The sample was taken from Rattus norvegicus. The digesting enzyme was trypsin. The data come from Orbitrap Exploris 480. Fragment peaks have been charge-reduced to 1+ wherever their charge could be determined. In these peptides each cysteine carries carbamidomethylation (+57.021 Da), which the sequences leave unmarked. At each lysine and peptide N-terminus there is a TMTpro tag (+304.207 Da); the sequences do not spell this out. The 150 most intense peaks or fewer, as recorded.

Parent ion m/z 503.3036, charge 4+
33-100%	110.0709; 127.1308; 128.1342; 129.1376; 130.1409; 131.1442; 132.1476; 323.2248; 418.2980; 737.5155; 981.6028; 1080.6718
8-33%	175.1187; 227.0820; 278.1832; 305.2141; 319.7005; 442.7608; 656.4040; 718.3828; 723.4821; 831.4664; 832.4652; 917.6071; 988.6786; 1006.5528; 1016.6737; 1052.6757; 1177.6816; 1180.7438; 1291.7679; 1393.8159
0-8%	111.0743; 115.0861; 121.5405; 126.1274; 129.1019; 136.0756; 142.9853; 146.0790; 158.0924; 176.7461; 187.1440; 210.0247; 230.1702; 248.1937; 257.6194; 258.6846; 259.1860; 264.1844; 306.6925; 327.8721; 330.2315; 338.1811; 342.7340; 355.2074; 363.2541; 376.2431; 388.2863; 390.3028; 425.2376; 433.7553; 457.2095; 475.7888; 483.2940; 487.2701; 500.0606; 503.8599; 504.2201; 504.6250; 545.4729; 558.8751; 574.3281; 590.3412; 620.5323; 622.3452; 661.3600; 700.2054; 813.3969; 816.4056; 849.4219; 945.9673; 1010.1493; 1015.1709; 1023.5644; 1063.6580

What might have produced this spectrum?
KPM[+15.9949]VVLGSSALQR (99%)

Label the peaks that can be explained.
tag reporter 126.1274
tag reporter 127.1308
tag reporter 128.1342
tag reporter 129.1376
tag reporter 130.1409
tag reporter 131.1442
tag reporter 132.1476
y1-NH3 158.0924
y1 175.1187
tag ion 305.2141
y5 574.3281
y6 661.3600
y7 718.3828
b1 737.5155
y8 831.4664
b3-CH4SO 917.6071
b3 981.6028
b4-CH4SO 1016.6737
a4 1052.6757
b4 1080.6718

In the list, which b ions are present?
b1, b3 and b4.

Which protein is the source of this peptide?
NADH-ubiquinone oxidoreductase 75 kDa subunit, mitochondrial (Ndufs1, Q66HF1), residues 471 to 483.